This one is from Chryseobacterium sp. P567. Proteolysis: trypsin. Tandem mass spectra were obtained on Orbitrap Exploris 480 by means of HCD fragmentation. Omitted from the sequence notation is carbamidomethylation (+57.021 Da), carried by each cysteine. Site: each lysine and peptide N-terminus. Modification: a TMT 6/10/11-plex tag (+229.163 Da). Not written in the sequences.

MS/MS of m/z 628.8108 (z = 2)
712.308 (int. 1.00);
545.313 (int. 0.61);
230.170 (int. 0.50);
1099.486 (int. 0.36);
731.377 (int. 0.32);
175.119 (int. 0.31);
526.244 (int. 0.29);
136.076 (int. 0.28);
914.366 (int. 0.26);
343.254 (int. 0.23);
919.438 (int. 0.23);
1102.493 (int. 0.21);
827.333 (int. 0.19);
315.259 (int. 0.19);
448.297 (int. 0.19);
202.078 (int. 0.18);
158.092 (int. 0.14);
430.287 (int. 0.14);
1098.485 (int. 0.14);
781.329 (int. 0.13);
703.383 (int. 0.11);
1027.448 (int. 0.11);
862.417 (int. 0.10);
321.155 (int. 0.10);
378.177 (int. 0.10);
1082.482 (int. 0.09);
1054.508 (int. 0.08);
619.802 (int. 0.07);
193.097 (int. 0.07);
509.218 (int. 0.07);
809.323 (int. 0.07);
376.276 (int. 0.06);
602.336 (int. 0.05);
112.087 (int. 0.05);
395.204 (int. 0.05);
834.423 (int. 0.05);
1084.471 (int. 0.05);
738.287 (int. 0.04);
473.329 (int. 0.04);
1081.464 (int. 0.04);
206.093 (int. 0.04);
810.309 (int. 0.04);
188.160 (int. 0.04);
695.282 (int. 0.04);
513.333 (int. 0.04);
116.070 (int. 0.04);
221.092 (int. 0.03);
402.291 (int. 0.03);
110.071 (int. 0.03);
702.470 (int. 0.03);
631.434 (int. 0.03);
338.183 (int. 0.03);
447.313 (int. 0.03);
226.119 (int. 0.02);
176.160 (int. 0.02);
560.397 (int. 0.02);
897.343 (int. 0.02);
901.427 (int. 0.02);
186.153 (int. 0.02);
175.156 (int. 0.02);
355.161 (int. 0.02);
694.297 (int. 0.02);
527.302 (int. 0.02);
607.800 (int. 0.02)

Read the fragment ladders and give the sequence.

The neutral mass of the precursor (m/z 628.8108, 2+) is 1255.607 Da.

y series (read from the C-terminus; start 19.018, water plus a proton):
y1 175.119: +156.101 = R
y2 338.183: +163.064 = Y
y3 395.204: +57.021 = G
y4 526.244: +131.040 = M
y 712.308: +186.064 = tentatively W, or A + D, or E + G, order unknown
y 827.333: +115.025 = maybe D
y 914.366: +87.033 = S
MH+ - last y ion: 342.25 = L/I with the terminal +229.16

b ladder, starting at 1.007 for a proton, read from the N-terminus:
b1 343.254: +342.247 = L/I with the terminal +229.16
b2 430.287: +87.033 = S
b3 545.313: +115.026 = maybe D
b4 602.336: +57.023 = G
b5 731.377: +129.041 = E
b6 862.417: +131.040 = M
b7 919.438: +57.021 = G
MH+ minus water minus the last b ion: 319.17 = tentatively R + Y, order unknown

Together the steps give LS{115.026}GEMGYR, with each open stretch written as its mass. Any L could be I.

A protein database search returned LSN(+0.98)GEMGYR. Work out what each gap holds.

Gap 115.026 -> N(+0.98) (115.027)
Peptide mass: 1255.607 Da (calculated).

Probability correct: 0.99
Annotated peaks: 175.119 y1, 338.183 y2, 395.204 y3, 526.244 y4, 712.308 y6, 827.333 y7, 914.366 y8, 343.254 b1, 430.287 b2, 545.313 b3, 602.336 b4, 731.377 b5, 862.417 b6, 919.438 b7, 158.092 y1-NH3, 321.155 y2-NH3, 378.177 y3-NH3, 509.218 y4-NH3, 694.297 y6-H2O, 695.282 y6-NH3, 809.323 y7-H2O, 810.309 y7-NH3, 897.343 y8-NH3, 527.302 b3-H2O, 901.427 b7-H2O, 315.259 a1, 402.291 a2, 703.383 a5, 834.423 a6, 619.802 precursor-H2O^2, 193.097 internal GY-CO, 221.092 internal GY, 112.087 R-NH3 immonium, 136.076 Y immonium, 230.170 whole tag